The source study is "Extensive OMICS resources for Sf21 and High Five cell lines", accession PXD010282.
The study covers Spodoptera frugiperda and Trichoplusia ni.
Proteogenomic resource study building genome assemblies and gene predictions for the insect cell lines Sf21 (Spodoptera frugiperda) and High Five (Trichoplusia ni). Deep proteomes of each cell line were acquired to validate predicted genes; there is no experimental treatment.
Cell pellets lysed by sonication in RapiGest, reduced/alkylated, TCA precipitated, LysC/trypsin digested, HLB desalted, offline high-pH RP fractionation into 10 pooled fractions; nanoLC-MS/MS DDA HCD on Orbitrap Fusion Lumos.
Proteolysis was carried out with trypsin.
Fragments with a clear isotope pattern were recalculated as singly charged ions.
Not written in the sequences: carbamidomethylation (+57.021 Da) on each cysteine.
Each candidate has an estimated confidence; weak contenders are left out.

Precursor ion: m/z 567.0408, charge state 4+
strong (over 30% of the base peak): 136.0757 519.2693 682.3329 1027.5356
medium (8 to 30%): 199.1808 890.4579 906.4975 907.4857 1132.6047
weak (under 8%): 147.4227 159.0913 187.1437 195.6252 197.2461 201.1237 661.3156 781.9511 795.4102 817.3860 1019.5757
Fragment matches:
136.08,imm. Y
519.27,b4+
682.33,b5+
795.41,b6+
1027.54,y8+
Putative peptide: RFNTYLNDTLPIINHYDR
Confidence in the match: 0.90
Could also be: -
PTMs: none
Precursor mass error: +0.1 ppm
Bonds covered: 4 of 17
Source protein: UMP-CMP kinase (LOC113505327, A0A7E5WT56)
Protein positions: 162-179
Protein's organism: Trichoplusia ni
Stretches of unproven order: R1-T4, N7-L10, P11-R18